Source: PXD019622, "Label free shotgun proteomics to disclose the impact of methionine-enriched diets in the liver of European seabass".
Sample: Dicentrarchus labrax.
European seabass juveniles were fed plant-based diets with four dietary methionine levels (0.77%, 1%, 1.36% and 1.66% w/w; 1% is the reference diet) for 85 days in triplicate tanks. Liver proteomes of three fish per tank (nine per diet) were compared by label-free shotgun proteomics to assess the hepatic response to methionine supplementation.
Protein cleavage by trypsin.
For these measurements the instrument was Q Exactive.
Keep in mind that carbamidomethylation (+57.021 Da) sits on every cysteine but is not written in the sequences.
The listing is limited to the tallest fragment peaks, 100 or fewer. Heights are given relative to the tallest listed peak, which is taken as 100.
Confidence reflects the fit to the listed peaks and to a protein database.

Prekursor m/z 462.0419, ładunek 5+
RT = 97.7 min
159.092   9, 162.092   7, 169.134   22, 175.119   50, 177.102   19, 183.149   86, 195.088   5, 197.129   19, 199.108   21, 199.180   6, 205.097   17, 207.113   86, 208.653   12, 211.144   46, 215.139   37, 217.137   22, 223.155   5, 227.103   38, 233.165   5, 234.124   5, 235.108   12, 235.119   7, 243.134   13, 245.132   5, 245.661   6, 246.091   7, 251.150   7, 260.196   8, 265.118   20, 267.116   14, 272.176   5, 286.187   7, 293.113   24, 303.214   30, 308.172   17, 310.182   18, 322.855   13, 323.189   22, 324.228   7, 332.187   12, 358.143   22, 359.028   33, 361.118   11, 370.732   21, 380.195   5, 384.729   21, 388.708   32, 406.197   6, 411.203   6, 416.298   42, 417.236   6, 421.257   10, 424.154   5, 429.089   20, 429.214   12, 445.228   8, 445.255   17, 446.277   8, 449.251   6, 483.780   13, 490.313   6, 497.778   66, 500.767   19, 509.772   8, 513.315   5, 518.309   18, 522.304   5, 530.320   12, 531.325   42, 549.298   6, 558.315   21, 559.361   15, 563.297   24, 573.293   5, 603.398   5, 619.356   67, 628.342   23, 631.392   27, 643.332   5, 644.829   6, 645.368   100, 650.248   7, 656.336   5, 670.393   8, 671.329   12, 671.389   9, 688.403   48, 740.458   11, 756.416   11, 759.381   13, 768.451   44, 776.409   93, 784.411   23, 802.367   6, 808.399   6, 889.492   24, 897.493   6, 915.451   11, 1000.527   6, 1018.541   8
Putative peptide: PIIGHLHPEMYEIMNDIKR
Confidence: almost certain, 99%
Could also be: nothing close
Mods: none; Calculated monoisotopic mass: 2305.1711 Da; Precursor mass error: +0.9 ppm; Observed mass: 2305.173 Da; Order not shown by the fragments: P1-I2, G4-H5, P8-E9
Explained peaks: 175.119 is y(1), 183.149 is a(2), 195.088 is int. GH, 199.108 is int. PE-CO, 208.653 is y(3)^2+, 211.144 is b(2), 215.139 is int. EI-CO, 217.137 is int. IM-CO, 223.155 is int. HL-CO, 227.103 is int. PE, 235.119 is int. HP, 243.134 is int. EI, 245.132 is int. IM, 246.091 is int. MN, 251.150 is int. HL, 265.118 is int. YE-CO, 286.187 is y(2)-NH3, 293.113 is int. YE, 303.214 is y(2), 308.172 is int. IGH, 323.189 is y(5)^2+, 324.228 is b(3), 332.187 is b(9)^3+, 358.143 is int. PEM, 361.118 is int. MND, 380.195 is y(6)-NH3^2+, 384.729 is b(7)^2+, 388.708 is y(6)^2+, 406.197 is int. YEI, 416.298 is y(3), 421.257 is int. IIGH, 424.154 is int. EMY, 445.228 is int. GHLH, 445.255 is y(7)^2+, 490.313 is a(5), 497.778 is b(9)^2+, 500.767 is y(8)-H2O^2+, 509.772 is y(8)^2+, 513.315 is y(4)-H2O, 518.309 is b(5), 531.325 is y(4), 563.297 is b(10)^2+, 603.398 is a(6), 628.342 is y(5)-NH3, 631.392 is b(6), 644.829 is b(11)^2+, 645.368 is y(5), 650.248 is int. PEMYE, 740.458 is a(7), 759.381 is y(6)-NH3, 768.451 is b(7), 776.409 is y(6), 889.492 is y(7), 1000.527 is y(8)-H2O, 1018.541 is y(8)